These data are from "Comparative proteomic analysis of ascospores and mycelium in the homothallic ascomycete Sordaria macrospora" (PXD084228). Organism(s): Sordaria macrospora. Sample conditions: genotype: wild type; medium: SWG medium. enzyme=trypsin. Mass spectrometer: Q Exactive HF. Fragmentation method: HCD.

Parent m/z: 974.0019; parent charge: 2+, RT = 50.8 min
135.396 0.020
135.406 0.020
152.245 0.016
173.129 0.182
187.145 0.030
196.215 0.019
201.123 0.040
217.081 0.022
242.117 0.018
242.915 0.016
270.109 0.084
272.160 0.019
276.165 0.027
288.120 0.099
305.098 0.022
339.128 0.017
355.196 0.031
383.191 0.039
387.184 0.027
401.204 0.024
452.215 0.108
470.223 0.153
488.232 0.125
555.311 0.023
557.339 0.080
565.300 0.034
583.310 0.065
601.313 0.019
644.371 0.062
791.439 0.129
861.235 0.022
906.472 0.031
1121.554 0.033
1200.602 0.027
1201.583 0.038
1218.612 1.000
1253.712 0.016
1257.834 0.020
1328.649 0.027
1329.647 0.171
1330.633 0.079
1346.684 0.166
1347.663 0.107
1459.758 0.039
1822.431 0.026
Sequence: SIADTIQPSQDFSPAITR
Confidence: firm
Mods: none
Chemical formula: C84H135N23O30
Mass error: +7.6 ppm
Bond coverage: 12 of 17
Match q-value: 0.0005
Source protein: Uncharacterized protein (SMACR_03336, A0A8S8ZG01)
Location: 1210-1227
Species: Sordaria macrospora
Residues whose order the peaks leave open: S1-I2, S9-Q10, P14-I16, T17-R18
Marked peaks: 276.165 -> y2, 557.339 -> y5, 644.371 -> y6, 791.439 -> y7, 906.472 -> y8, 1121.554 -> y10, 1218.612 -> y11, 1346.684 -> y12, 1459.758 -> y13, 201.123 -> b2, 272.160 -> b3, 387.184 -> b4, 488.232 -> b5, 601.313 -> b6, 1200.602 -> y11-H2O, 1201.583 -> y11-NH3, 1328.649 -> y12-H2O, 1329.647 -> y12-NH3, 470.223 -> b5-H2O, 583.310 -> b6-H2O, 173.129 -> a2, 217.081 -> int. DT, 270.109 -> int. ADT-H2O, 288.120 -> int. ADT, 401.204 -> int. IADT